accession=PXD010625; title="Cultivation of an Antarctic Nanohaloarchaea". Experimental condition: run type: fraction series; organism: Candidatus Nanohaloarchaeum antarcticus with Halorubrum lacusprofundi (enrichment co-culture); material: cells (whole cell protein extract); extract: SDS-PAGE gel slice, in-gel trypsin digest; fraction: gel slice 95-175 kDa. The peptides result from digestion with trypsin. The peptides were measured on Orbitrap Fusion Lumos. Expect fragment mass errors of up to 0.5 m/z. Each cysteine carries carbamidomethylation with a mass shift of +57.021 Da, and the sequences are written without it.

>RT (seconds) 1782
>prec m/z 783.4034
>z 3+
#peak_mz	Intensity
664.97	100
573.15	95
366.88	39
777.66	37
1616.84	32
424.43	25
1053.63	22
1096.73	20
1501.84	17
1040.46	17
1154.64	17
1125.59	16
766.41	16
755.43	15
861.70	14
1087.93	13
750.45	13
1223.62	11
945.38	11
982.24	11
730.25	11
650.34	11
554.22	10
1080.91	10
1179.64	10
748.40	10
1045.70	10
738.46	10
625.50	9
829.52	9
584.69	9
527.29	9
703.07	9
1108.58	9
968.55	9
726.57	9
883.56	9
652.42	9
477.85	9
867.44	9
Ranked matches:
1) VAADLREAGVAVAYDDSGSIGRR - high, 90%
Mods: none | Chemical formula: C98H162N32O35 | Mass error: +0.1 ppm | Share of listed intensity explained: 54% | Cleavages seen: 10 of 22 | Precursor neutral mass: 2347.188 Da
Assigned peaks:
ion	m/z
y7^2+	366.88
y8^2+	424.43
b11^2+	527.29
y19^3+	664.97
y20^3+	703.07
b7-NH3	738.46
y22^3+	750.45
b7	755.43
precursor-H2O^3+	777.66
y8-H2O	829.52
b9	883.56
b11	1053.63
b22^2+	1087.93
y10-NH3	1108.58
y10	1125.59
b13	1223.62
b15	1501.84
b16	1616.84